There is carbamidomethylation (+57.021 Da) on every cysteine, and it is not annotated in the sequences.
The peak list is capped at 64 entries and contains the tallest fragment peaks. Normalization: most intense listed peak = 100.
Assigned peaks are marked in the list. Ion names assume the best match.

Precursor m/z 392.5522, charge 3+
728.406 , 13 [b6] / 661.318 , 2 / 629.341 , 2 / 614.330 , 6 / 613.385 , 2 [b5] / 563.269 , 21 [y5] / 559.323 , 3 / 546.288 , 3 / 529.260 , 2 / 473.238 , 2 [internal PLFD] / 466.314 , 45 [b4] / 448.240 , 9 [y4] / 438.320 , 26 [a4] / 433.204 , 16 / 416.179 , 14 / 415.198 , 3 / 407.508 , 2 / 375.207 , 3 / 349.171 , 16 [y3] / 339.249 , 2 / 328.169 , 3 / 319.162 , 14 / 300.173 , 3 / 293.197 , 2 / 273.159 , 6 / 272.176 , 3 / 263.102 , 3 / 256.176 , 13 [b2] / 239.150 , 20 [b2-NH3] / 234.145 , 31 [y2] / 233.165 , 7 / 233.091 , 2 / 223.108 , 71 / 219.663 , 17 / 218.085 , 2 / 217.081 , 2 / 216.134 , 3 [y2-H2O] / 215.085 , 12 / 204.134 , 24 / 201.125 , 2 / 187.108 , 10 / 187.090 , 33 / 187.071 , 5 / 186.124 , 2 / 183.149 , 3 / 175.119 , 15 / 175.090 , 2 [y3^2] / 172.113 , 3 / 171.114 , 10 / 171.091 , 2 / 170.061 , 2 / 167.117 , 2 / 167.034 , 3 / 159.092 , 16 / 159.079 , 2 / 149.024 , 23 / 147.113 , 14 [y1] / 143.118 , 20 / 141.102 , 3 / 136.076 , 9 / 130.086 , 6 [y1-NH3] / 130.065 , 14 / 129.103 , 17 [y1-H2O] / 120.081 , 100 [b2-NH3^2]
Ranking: {"VRPLFDVDSK": "99%"}
Modified residues: none | Calculated monoisotopic mass: 1174.6346 Da | Precursor error: +0.1 ppm | Share of listed intensity explained: 45% | Bond coverage: 7 of 9 | Protein's organism: Trichoplusia ni | Neutral mass: 1174.635 Da | Termini: one end was not made by the enzyme

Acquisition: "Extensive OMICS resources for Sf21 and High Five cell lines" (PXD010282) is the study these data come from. Species listed for the study: Spodoptera frugiperda and Trichoplusia ni. Peptides were produced with trypsin as the protease. Multiply charged fragments may be listed at their singly charged m/z, since the data were charge-deconvoluted.